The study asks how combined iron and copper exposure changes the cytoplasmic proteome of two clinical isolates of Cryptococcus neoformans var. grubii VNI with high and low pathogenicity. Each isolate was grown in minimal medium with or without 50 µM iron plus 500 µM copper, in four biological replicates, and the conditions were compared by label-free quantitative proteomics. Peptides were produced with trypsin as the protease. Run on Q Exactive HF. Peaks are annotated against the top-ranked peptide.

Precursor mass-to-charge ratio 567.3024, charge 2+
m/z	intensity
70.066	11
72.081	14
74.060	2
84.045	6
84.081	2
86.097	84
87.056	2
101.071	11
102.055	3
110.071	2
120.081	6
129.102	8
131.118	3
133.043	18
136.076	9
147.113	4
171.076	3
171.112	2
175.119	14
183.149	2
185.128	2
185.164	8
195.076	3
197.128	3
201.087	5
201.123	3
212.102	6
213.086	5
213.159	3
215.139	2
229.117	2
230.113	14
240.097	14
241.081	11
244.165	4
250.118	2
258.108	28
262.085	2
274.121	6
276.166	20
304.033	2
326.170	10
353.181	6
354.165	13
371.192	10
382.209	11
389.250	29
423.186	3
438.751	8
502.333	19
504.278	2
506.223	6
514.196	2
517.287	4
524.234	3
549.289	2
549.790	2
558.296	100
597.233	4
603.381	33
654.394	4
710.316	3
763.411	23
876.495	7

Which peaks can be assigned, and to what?
prec-H2O++	558.30
immonium L/I	86.10
y5	603.38
y3	389.25
b2	258.11
y6	763.41
y2	276.17
y4	502.33
immonium C(cam)	133.04
b2-H2O	240.10
y1	175.12
a2	230.11
b3-NH3	354.17
a1	101.07
y6++	382.21
b2-NH3	241.08
b3	371.19
y7++	438.75
y7	876.50
b3-H2O	353.18
immonium E-H2O	84.05
IC(cam) internal	274.12
TL-H2O internal	197.13
immonium E	102.06
immonium T	74.06
TL internal	215.14
b4-NH3	514.20
C(cam)T internal	262.09

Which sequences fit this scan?
QEIC(cam)TLLTR, 0.99